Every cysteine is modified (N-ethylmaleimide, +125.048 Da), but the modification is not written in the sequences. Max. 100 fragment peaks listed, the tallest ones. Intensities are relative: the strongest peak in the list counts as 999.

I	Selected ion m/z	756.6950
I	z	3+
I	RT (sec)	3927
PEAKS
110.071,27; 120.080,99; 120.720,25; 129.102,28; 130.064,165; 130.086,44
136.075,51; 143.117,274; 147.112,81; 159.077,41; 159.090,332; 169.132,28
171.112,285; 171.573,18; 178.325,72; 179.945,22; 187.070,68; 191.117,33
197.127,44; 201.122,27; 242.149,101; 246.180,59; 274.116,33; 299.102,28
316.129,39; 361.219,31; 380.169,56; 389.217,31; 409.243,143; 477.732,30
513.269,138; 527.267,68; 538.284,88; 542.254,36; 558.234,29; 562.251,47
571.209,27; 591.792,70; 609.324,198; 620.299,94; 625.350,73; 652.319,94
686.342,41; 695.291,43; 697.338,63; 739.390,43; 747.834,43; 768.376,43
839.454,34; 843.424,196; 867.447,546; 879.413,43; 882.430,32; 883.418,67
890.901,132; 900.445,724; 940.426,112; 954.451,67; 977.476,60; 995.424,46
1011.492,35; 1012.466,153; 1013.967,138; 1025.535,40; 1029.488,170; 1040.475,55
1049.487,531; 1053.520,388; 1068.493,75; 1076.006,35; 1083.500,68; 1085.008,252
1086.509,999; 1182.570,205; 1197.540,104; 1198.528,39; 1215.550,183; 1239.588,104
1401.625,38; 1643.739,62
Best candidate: VAAFVHGGQWEGEGSFAEYVK
Confidence: 0.99
Other possibilities: nothing close
Elemental formula: C105H146N26O31; Theoretical neutral mass: 2267.0647 Da; Mass error: -0.7 ppm; Intensity explained: 85%; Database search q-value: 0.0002; Observed mass: 2267.063 Da; Stretches of unproven order: S15-F16
Annotation:
ion	m/z
y1+	147.112
y2+	246.180
y3+	409.243
y4+	538.284
y5+	609.324
y7+	843.424
y8+	900.445
y9+	1029.488
y10+	1086.509
y11+	1215.550
y12+	1401.625
y15+	1643.739
y16++	890.901
y17++	940.426
y18++	1013.967
y19++	1049.487
y20++	1085.008
b2+	171.112
b3+	242.149
b4+	389.217
b6+	625.350
b8+	739.390
b9+	867.447
b10+	1053.520
b10++	527.267
b11+	1182.570
b11++	591.792
b12+	1239.588
b12++	620.299
y1-H2O+	129.102
y1-NH3+	130.086
y8-H2O+	882.430
y8-NH3+	883.418
y9-NH3+	1012.466
y10-H2O+	1068.493
y11-H2O+	1197.540
y11-NH3+	1198.528
y19-H2O++	1040.475
y20-H2O++	1076.006
b15-H2O++	747.834
a2+	143.117
a9+	839.454
a10+	1025.535
internal EG-CO	159.077
internal EG	187.070
internal WE	316.129
internal HGGQ	380.169
imm(H)	110.071
imm(F)	120.080
imm(Y)	136.075
imm(W)	159.090

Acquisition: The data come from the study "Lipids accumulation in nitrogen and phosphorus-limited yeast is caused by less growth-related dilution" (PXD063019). Species listed for the study: Yarrowia lipolytica and Rhodotorula toruloides. Experimental condition: strain: IFO0880; material: cells; method: label-free data-dependent acquisition, Orbitrap Fusion Lumos. The digestion used trypsin. Dissociation method: HCD.